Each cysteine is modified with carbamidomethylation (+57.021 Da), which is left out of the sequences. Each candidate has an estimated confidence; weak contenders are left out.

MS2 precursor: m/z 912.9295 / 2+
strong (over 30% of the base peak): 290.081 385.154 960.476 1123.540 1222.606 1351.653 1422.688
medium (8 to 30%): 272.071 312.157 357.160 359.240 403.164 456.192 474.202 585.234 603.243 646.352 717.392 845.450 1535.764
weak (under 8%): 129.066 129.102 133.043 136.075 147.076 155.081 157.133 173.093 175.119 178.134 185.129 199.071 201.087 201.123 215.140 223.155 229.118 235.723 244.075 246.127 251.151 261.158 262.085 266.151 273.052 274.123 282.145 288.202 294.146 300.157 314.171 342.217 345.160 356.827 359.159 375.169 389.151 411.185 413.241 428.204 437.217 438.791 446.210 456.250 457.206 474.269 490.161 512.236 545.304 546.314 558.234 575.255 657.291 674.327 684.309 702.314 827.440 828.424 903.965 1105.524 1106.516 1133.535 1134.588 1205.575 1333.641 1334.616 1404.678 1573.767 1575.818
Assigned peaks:
ion	m/z
y1 +R	175.119
y2 +I	288.202
y3 +A	359.240
y4 +D	474.269
y5 +A	545.304
y6 +T	646.352
y7 +A	717.392
y8 +Q	845.450
y9 +D	960.476
y10 +Y	1123.540
y11 +V	1222.606
y12 +E	1351.653
y13 +A	1422.688
y14 +I	1535.764
b2 +EC	290.081
b3 +I	403.164
b4 +A	474.202
b5 +E	603.243
b6 +V	702.314
y3-NH3	342.217
y8-H2O	827.440
y8-NH3	828.424
y10-H2O	1105.524
y10-NH3	1106.516
y11-NH3	1205.575
y12-H2O	1333.641
y12-NH3	1334.616
y13-H2O	1404.678
b2-H2O	272.071
b3-H2O	385.154
b4-H2O	456.192
b5-H2O	585.234
b6-H2O	684.309
a2	262.085
a3	375.169
a4	446.210
AT-H2O internal	155.081
IA-CO internal	157.133
AT internal	173.093
IA internal	185.129
AE internal	201.087
EV-CO internal	201.123
EV internal	229.118
CI-CO internal	246.127
CI internal	274.123
AEV-H2O internal	282.145
AEV internal	300.157
IAE internal	314.171
CIA internal	345.160
ATAD internal	359.159
IAEV internal	413.241
immonium C(cam)	133.043
immonium Y	136.075
Candidate sequences:
1. ECIAEVYDQATADAIR	0.99
Theoretical neutral mass: 1823.8360 Da
Share of listed intensity explained: 86%
Bond coverage: 14 of 15
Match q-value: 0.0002
Species: Anaerostipes caccae

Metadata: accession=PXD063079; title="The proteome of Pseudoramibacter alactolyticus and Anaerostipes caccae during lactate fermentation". The study's record names Anaerostipes caccae and Pseudoramibacter alactolyticus. Mid-exponential cell pellets lysed by bead beating in deoxycholate/B-PER, TCA precipitation, reduction/alkylation, trypsin digestion, C18 tip cleanup; label-free nanoLC-MS/MS on Q Exactive, C18, positive mode, Top10 DDA. Sample conditions: material: cells; time: mid-exponential phase. The enzyme used for digestion was trypsin. The fragmentation method was HCD, and the measurements were made on Q Exactive.